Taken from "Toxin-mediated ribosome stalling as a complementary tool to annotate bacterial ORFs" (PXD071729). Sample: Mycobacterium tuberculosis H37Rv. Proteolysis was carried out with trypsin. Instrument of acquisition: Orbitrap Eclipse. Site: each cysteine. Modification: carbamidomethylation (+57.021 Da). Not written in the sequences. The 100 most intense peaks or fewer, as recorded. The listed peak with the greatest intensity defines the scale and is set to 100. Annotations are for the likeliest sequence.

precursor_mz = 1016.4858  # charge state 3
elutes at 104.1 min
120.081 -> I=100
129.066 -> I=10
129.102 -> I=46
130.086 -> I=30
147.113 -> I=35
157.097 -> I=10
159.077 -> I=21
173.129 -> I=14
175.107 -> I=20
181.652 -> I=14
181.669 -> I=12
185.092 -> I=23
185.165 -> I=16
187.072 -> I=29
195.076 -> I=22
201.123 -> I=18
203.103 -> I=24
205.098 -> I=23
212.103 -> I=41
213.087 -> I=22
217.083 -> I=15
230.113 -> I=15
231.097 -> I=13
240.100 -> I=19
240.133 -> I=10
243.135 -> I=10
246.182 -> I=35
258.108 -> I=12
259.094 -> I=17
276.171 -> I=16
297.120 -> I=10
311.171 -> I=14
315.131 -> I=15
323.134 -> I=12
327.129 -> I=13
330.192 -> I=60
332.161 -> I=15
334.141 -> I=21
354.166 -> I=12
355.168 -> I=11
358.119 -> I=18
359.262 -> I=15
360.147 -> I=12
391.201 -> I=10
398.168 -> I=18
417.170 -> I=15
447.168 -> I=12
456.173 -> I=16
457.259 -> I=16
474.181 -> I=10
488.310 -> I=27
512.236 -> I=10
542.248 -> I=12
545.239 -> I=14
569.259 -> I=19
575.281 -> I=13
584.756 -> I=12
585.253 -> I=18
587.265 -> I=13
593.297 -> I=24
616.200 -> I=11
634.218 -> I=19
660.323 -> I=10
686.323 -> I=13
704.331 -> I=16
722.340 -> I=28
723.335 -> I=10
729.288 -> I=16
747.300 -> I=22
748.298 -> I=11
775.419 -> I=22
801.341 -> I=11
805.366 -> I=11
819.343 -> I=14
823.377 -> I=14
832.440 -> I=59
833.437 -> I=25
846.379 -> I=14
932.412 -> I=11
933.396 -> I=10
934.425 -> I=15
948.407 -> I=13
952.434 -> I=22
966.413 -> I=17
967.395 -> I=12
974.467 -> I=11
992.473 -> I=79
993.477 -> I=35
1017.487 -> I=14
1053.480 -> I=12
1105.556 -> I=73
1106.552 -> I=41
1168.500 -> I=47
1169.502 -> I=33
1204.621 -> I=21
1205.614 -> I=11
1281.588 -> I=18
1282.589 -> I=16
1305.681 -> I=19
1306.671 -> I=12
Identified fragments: F immonium (120.08) | y1-H2O (129.10) | y1-NH3 (130.09) | y1 (147.11) | int GT (159.08) | int TV-CO (173.13) | a2 (175.11) | b2-H2O (185.09) | int GE (187.07) | int TV (201.12) | b2 (203.10) | int FG (205.10) | int QT-H2O (212.10) | int ET-H2O (213.09) | int TD (217.08) | int QT (230.11) | int ET (231.10) | int EQ-H2O (240.10) | int EL (243.14) | y2 (246.18) | int EQ (258.11) | int EE (259.09) | int FK (276.17) | int GEQ-H2O (297.12) | int GEQ (315.13) | b3-H2O (332.16) | int FGE (334.14) | y3 (359.26) | int FKD (391.20) | y4 (488.31) | b5-H2O (575.28) | b10 2+ (584.76) | b5 (593.30) | b6-H2O (704.33) | b6 (722.34) | y7 (775.42) | b7-H2O (805.37) | b7 (823.38) | y8 (832.44) | y8 M+1 (833.44) | b8-H2O (934.43) | b8 (952.43) | y9-H2O (974.47) | y9 (992.47) | y9 M+1 (993.48) | b9 (1053.48) | y10 (1105.56) | y10 M+1 (1106.55) | b10 (1168.50) | b10 M+1 (1169.50) | y11 (1204.62) | b11 (1281.59) | b11 M+1 (1282.59) | y12 (1305.68)
Likeliest peptide: TTFKDETETDLFGEQTVLCGGTEELVK (prob. 0.99)
Mods: only the fixed ones | Chemical formula: C131H207N31O50S | Theoretical neutral mass: 3046.4329 Da | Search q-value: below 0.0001 | Observed mass: 3046.436 Da | Order not shown by the fragments: F3-D5, F12-Q15, G21-E23